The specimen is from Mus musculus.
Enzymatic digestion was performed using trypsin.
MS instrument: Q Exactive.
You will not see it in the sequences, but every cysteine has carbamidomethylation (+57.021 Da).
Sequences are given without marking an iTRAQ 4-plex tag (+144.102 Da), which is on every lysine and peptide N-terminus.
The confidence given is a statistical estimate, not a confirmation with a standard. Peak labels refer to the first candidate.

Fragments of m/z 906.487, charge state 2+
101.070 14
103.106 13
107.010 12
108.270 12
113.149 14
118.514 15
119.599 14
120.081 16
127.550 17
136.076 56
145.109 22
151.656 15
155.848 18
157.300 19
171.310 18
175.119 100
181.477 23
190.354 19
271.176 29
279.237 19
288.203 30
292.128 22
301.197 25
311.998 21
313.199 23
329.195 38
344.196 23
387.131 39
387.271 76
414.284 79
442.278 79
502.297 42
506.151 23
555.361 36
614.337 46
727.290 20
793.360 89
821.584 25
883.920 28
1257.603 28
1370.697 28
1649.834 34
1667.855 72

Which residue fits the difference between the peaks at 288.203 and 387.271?
Peak-to-peak difference 99.068; matches valine (V), residue mass 99.068.

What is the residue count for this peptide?
It has 14 residues.

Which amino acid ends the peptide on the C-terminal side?
Arginine, written R.

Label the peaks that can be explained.
101.07 is immonium Q, 136.08 is immonium Y, 145.11 is whole tag, 175.12 is y1, 271.18 is y2-NH3, 288.20 is y2, 292.13 is int YQ, 301.20 is a2, 329.20 is b2, 387.27 is y3, 414.28 is a3, 442.28 is b3, 502.30 is y4, 555.36 is b4, 1257.60 is y10, 1370.70 is y11

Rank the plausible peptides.
PSILTYQYAEDVIR
Reliability: secure

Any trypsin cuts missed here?
Zero.

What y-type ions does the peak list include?
y1, y2, y3, y4, y10 and y11.

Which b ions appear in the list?
b2, b3 and b4.

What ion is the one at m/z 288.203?
m/z 288.203 is identified as y2, representing the last 2 residues (IR), charge 1+.